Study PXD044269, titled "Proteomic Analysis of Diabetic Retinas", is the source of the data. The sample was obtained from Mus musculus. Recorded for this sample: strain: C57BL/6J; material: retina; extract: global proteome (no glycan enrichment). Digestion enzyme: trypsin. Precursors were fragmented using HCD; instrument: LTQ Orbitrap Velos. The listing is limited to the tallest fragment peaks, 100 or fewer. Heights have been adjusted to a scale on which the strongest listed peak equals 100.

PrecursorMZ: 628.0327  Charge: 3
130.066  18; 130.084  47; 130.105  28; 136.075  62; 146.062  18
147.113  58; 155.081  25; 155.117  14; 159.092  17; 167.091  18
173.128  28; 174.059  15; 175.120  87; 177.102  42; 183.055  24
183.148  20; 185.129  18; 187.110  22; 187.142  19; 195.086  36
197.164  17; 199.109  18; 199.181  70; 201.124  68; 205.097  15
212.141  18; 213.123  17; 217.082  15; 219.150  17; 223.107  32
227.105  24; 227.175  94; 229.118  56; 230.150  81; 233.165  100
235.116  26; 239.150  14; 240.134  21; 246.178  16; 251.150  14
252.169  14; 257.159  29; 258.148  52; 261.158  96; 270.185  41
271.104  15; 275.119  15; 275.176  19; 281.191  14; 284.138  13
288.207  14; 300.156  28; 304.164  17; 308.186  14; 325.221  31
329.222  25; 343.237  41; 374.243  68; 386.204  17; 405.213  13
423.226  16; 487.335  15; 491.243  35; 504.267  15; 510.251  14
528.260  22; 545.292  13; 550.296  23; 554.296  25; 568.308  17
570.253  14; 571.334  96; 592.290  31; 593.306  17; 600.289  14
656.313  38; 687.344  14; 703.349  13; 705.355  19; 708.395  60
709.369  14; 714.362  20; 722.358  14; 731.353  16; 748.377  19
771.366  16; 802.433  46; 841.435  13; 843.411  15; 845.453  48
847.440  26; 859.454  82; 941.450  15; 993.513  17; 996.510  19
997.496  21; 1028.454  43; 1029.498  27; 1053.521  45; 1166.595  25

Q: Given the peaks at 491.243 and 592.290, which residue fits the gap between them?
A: The gap comes to 101.047. The residue that fits is threonine (T), residue mass 101.048.

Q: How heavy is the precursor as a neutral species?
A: It comes to 1881.076 Da, via (m/z − 1.00728) × 3.

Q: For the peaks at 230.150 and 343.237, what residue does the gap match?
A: Difference 113.087, in line with leucine or isoleucine (L/I) (residue mass 113.084).

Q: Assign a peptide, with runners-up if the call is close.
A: TKLLFILGHGPLTSEQK (prob. 99%)

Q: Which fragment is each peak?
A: y8 859.45, b2 230.15, internal LLF 374.24, y1 147.11, y2-NH3 258.15, y1-NH3 130.08, y7 802.43, y10 1053.52, b3 343.24, y4 491.24, y5 592.29, b3-H2O 325.22, y2-H2O 257.16, y11 1166.60, y2 275.18, y9 996.51, b2-H2O 212.14, b2-NH3 213.12, y3-H2O 386.20, y8-H2O 841.44

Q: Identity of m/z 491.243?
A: The ion at m/z 491.243 is y4, corresponding to the last 4 residues (SEQK), charge 1+.

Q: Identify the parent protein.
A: Odorant-binding protein 1a (Obp1a, Q9D3H2), residues 119 to 135.